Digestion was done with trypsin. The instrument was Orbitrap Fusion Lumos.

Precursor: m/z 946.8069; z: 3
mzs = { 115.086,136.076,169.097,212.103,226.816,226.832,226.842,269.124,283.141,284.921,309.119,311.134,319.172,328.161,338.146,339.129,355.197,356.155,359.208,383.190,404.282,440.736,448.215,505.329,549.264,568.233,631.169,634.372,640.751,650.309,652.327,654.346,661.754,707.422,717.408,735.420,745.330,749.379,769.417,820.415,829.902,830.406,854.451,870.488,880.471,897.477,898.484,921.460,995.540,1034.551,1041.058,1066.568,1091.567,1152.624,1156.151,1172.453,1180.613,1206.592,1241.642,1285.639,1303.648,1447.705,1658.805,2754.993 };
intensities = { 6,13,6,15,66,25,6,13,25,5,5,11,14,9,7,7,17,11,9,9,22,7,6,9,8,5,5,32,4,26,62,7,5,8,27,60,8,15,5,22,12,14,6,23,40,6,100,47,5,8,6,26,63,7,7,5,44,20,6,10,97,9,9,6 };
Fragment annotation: 136.076 imm(Y), 169.097 internal-PA, 212.103 internal-NP, 269.124 internal-PNG, 283.141 internal-PAN, 319.172 y3, 356.155 internal-PNGS, 383.190 internal-PN(+0.98)GI, 404.282 b1, 448.215 y4, 505.329 b2, 549.264 y5, 568.233 internal-PNGSPN(+0.98), 634.372 b3, 650.309 y6, 652.327 y13^2+, 707.422 a4, 717.408 b4-H2O, 735.420 b4, 749.379 y7, 820.415 y8, 829.902 y17^2+, 830.406 y17^2+ M+1, 870.488 a5, 880.471 b5-H2O, 898.484 b5, 921.460 y9, 995.540 b6, 1034.551 y10, 1066.568 b7, 1091.567 y11, 1152.624 a8, 1180.613 b8, 1206.592 y12, 1285.639 y13-H2O, 1303.648 y13, 1447.705 y15, 1658.805 y17
Rank 1: (+304.21)-VTETYPANPNGSPN(+0.98)GITAVTTESGR
Estimated probability: 99%
Close rivals: -
Mods: a TMTpro tag on the N-terminus and deamidation on N14; Bonds covered: 20 of 24; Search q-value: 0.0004; Observed mass: 2837.399 Da